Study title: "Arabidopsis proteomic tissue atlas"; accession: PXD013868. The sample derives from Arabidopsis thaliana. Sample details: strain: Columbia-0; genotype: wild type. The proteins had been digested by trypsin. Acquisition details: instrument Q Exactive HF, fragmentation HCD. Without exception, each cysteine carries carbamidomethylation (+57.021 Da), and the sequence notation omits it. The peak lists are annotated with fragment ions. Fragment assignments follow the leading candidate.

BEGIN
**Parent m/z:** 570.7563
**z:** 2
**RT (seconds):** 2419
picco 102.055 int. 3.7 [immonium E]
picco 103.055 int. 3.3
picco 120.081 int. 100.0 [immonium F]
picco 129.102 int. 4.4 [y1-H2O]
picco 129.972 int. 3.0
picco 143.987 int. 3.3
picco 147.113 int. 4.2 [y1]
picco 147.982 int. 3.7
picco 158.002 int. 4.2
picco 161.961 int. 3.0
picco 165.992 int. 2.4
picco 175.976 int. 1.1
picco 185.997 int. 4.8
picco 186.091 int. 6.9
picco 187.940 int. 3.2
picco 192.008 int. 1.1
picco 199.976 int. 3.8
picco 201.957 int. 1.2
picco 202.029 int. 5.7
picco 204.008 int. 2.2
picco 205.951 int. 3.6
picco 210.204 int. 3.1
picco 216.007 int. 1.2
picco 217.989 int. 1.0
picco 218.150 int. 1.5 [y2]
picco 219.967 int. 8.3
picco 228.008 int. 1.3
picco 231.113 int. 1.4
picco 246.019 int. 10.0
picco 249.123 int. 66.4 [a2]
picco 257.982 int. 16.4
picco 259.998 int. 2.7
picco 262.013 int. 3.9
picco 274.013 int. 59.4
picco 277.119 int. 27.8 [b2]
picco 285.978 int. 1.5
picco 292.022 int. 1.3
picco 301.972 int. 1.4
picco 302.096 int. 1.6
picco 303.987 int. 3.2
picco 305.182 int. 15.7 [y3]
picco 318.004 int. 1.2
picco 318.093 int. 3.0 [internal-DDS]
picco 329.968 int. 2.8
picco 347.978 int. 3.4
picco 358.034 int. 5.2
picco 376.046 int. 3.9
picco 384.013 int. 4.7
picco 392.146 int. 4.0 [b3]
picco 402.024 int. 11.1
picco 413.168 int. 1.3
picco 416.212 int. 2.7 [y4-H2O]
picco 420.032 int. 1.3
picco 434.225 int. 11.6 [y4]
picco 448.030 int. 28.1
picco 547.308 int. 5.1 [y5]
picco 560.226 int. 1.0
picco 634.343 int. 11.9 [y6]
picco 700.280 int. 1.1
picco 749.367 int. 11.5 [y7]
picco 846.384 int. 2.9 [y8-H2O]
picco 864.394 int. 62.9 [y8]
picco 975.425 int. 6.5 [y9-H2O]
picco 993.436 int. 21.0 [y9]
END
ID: FEDDSIESAK
Match confidence: very high, 99%
PTMs: none
Formula: C48H73N11O21
Precursor error: -0.2 ppm
Share of listed intensity explained: 61%
Backbone bonds with an ion: 9 of 9
Neutral mass: 1139.498 Da
Residues the ladder does not order: none